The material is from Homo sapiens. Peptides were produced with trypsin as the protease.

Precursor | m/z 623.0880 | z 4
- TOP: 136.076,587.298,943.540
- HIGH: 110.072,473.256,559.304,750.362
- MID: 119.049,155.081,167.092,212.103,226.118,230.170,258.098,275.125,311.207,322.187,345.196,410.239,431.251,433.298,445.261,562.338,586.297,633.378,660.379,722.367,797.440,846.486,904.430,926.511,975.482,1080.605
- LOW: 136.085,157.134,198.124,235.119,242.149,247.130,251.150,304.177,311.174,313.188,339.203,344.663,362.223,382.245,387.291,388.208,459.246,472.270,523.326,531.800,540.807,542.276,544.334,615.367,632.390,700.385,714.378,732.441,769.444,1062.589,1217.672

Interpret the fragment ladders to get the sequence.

The neutral mass of the precursor (m/z 623.0880, 4+) is 2488.323 Da.

y series, read from the C-terminus, starting from water plus a proton (19.018):
y2 562.338: +543.320 = a gap that fits K(+229.16) + W (order open)
y3 633.378: +71.040 = A
y4 732.441: +99.063 = V
y5 846.486: +114.045 = N
y6 943.540: +97.054 = P
y7 1080.605: +137.065 = H
y8 1217.672: +137.067 = H
What remains between the final y ion and the whole peptide (MH+)? 1271.66 = a stretch of undetermined residues

Starting from a proton (1.007), the b series reads from the N-terminus:
b1 345.196: +344.189 = D with the terminal +229.16
b2 473.256: +128.060 = Q
b3 587.298: +114.042 = N
b4 750.362: +163.064 = Y
b6 904.430: +154.068 = a gap that fits G + P (order open)
b7 975.482: +71.052 = A

b 975.482 plus y 1217.672 differs from the neutral mass plus two protons by 297.18 = a stretch of undetermined residues

These singly charged ions give only part of the sequence: [TMT6plex]-DQNY[gap 154.068]A[gap 297.18]HHPNVA[gap 543.320].

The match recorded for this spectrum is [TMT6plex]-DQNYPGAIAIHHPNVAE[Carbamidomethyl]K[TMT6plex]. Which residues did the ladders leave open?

154.068: PG, 154.074 by calculation
297.18: IAI, 297.205 by calculation
543.320: E[Carbamidomethyl]K[TMT6plex], 543.322 by calculation
The peptide's calculated mass is 2488.323 Da.

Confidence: high
Peak identities:
mz,ion
110.07,Imm-H
136.08,Imm-Y
155.08,internal PG
212.10,internal PN
226.12,internal PGA
230.17,intact tag
235.12,internal HP
242.15,internal GAI
247.13,internal HH-CO
251.15,internal IH
275.13,internal HH
313.19,internal GAIA
322.19,internal AIH
339.20,internal PGAI
345.20,b1+
388.21,internal IHH
410.24,internal PGAIA
445.26,a2+
459.25,internal AIHH
472.27,y6++
473.26,b2+
523.33,internal PGAIAI
531.80,y7-H2O++
540.81,y7++
544.33,y2-H2O+
559.30,a3+
562.34,y2+
587.30,b3+
615.37,y3-H2O+
633.38,y3+
722.37,a4+
732.44,y4+
750.36,b4+
846.49,y5+
904.43,b6+
926.51,y6-NH3+
943.54,y6+
975.48,b7+
1062.59,y7-H2O+
1080.61,y7+
1217.67,y8+